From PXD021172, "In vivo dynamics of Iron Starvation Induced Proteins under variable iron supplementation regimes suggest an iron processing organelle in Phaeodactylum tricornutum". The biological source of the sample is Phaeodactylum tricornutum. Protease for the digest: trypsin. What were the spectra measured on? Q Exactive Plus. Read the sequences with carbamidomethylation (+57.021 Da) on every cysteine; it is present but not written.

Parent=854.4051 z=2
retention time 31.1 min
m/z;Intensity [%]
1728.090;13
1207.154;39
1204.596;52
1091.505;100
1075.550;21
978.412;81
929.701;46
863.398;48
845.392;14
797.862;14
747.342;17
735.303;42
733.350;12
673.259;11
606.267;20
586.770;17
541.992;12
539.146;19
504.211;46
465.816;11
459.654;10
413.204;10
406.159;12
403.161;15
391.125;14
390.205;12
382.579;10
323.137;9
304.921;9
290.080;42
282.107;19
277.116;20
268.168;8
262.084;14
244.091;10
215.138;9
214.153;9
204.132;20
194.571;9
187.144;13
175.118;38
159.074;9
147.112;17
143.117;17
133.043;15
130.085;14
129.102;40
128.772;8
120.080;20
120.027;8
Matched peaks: {"175.12": "y1", "606.27": "y5", "735.30": "y6", "863.40": "y7", "978.41": "y8", "1091.51": "y9", "1204.60": "y10", "747.34": "y12^2", "797.86": "y13^2", "215.14": "b2", "504.21": "b4", "845.39": "b7", "187.14": "a2", "262.08": "int. TC", "290.08": "int. CE", "391.13": "int. TCE", "403.16": "int. CEI", "133.04": "immonium C(cam)"}
Peptide: ITCEILDKEACEAR (prob. 0.99)
Elemental formula: C69H118N20O26S2
Monoisotopic mass: 1706.7968 Da
Share of listed intensity explained: 54%
Bond coverage: 9 of 13
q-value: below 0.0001
Protein: Cytosol aminopeptidase domain-containing protein (PTTT1_LOCUS52134, A0A8J9XCY1)
Position in protein: 158-171
Measured neutral mass: 1706.796 Da
Stretches of unproven order: C3-E4, A10-A13